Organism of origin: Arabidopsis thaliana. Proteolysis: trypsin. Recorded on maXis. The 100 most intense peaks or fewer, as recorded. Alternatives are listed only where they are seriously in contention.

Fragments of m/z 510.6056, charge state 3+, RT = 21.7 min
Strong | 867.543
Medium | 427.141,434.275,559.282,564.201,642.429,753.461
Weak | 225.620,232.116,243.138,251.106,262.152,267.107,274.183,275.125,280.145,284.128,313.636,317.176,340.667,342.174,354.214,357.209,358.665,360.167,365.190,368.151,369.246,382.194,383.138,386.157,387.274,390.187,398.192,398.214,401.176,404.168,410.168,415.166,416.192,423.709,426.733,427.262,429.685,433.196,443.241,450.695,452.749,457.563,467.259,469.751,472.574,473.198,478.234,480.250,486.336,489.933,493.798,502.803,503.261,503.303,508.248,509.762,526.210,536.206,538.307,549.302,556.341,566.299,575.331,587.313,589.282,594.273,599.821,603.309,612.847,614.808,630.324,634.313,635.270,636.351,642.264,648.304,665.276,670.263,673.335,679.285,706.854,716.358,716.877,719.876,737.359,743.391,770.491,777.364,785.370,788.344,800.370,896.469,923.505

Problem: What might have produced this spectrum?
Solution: VC[Carbamidomethyl]EHHPQGVVLVR (firm, 99%)

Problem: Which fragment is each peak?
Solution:
232.116 a2
274.183 y2
386.157 int(EHH-H2O)
387.274 y3
404.168 int(EHH)
427.141 int(C[Carbamidomethyl]EH)
434.275 y8^2
473.198 b8^2
486.336 y4
502.803 y9^2
503.303 y9^2 iso1
526.210 b4
564.201 int(C[Carbamidomethyl]EHH)
642.429 y6
706.854 y12-H2O^2
753.461 y7-NH3
770.491 y7
867.543 y8

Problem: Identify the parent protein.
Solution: (thale cress) hypothetical protein (AT9943_LOCUS19289, A0A7G2FEZ6), residues 448 to 460; number of other genes with the same peptide: 2.

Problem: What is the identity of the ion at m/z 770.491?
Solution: Peak at m/z 770.491, assigned y7: the last 7 residues (QGVVLVR), charge 1+.